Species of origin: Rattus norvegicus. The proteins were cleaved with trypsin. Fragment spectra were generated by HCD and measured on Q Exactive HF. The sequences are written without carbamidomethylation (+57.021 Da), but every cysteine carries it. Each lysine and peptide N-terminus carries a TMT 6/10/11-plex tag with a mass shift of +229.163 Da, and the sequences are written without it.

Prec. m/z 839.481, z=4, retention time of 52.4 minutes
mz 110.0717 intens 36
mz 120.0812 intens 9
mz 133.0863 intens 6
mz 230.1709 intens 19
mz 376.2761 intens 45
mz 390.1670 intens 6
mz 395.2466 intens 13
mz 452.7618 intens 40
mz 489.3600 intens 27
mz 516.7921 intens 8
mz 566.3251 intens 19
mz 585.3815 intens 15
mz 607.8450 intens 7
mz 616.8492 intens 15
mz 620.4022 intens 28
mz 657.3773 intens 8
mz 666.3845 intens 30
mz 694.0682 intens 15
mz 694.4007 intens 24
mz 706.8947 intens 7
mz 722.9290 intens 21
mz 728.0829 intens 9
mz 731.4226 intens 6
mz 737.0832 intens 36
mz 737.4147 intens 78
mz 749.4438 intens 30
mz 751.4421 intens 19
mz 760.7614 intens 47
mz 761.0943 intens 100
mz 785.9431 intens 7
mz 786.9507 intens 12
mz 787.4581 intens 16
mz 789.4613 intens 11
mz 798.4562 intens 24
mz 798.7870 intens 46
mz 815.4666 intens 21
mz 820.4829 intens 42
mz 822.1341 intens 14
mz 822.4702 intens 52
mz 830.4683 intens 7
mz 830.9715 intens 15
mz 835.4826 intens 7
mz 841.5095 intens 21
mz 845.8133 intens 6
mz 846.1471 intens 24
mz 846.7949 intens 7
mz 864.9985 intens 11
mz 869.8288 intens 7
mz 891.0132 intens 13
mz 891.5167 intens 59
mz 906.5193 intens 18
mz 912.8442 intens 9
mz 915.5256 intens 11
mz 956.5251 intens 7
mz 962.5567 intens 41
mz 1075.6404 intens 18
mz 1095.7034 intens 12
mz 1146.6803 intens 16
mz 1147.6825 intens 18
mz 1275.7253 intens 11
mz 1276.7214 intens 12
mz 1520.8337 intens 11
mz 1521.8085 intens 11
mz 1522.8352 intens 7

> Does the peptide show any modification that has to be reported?
No modifications to list.

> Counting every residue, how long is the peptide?
The peptide has 26 residues.

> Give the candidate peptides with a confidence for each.
* SKDDQVTVIGAGVTLHEALAAAEMLK - 99%

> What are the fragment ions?
b18^3+i 761.0943
b17^3+i 737.4147
y6 891.5167
b18^3 760.7614
b19^3+i 798.7870
y1 376.2761
y5 820.4829
y7 962.5567
b4^2 452.7618
immonium H 110.0717
b17^3 737.0832
y4 749.4438
b8^2 666.3845
y3 620.4022
y2 489.3600
b16^3+i 694.4007
b19^3 798.4562
b9^2 722.9290
b12^2 815.4666
b6^2 566.3251
whole tag 230.1709
b10^2 751.4421
y8 1075.6404
b14-18^2 906.5193
y9+i 1147.6825
y9 1146.6803
b11^2+i 787.4581
b16^3 694.0682
b7^2 616.8492
b20^3 822.1341
b3^2 395.2466
b11^2 786.9507
y10+i 1276.7214
b14^2 915.5256
y10 1275.7253
b13^2 864.9985
b5^2 516.7921
b8-18^2 657.3773
y11^2 706.8947
b7-18^2 607.8450
b21^3 845.8133